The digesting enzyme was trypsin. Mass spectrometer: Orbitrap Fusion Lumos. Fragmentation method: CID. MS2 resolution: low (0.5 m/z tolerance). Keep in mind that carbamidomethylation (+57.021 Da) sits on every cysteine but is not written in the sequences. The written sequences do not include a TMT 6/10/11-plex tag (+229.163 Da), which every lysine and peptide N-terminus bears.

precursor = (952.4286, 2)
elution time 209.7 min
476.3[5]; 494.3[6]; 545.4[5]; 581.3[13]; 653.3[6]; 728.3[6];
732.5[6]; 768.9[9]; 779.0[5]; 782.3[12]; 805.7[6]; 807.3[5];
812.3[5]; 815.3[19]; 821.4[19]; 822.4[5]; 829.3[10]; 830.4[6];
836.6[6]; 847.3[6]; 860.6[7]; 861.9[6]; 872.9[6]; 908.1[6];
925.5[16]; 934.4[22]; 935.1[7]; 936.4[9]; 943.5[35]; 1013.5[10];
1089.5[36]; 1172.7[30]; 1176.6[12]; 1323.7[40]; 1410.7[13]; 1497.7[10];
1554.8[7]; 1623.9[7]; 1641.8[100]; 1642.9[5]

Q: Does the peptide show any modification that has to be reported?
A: Modifications to report: none.

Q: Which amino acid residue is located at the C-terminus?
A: F (phenylalanine).

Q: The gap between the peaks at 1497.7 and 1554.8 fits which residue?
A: They sit 57.1 apart, and that matches glycine (G) (residue mass 57.0).

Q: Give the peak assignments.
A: 494.3 is y5; 581.3 is y6 +S; 728.3 is y7 +F; 815.3 is y8 +S; 847.3 is b5; 1089.5 is b7 +LE; 1176.6 is b8 +S; 1323.7 is b9 +F; 1410.7 is b10 +S; 1497.7 is b11 +S; 1554.8 is b12 +G; 1641.8 is b13 +S; 476.3 is y5-H2O; 829.3 is b5-H2O; 1623.9 is b13-H2O; 943.5 is precursor-H2O(2+); 1642.9 is b13 iso1

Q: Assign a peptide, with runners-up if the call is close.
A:
1. EVCDNLESFSSGSPF (high, 99%)

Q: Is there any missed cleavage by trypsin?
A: No.

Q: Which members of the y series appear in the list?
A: y5, y6, y7 and y8.

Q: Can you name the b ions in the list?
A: b5, b7, b8, b9, b10, b11, b12 and b13.

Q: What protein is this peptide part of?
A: Ectonucleoside triphosphate diphosphohydrolase 5 (Entpd5, Q6P6S9), residues 360 to 374.